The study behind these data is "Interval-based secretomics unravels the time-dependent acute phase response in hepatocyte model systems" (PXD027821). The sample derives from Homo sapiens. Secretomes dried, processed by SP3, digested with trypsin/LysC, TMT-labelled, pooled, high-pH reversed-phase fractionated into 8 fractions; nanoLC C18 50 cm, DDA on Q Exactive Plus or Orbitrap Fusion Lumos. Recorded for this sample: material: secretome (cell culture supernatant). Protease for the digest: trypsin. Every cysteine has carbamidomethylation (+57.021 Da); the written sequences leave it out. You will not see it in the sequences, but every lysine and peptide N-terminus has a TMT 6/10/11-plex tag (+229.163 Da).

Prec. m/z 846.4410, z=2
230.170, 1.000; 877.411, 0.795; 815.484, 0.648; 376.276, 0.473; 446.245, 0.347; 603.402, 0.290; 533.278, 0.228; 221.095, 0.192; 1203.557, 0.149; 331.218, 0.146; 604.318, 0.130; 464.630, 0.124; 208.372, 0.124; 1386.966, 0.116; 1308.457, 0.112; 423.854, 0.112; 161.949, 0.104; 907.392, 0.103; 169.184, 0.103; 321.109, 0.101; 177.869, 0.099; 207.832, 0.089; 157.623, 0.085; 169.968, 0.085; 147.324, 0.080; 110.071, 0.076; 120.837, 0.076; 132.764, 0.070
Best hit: TDSASADPDNLK
Reliability: strong, 90%
Runners-up: -
Modified residues: only the fixed ones; Cleavages seen: 7 of 11; Species: Homo sapiens; Measured neutral mass: 1690.867 Da; Order not fixed by the main ion series: S5-D7, P8-D9, N10-L11
Fragment ions:
230.17	intact tag
877.41	b7+
815.48	y5+
376.28	y1+
446.25	b2+
603.40	y3+
533.28	b3+
331.22	b1+
604.32	b4+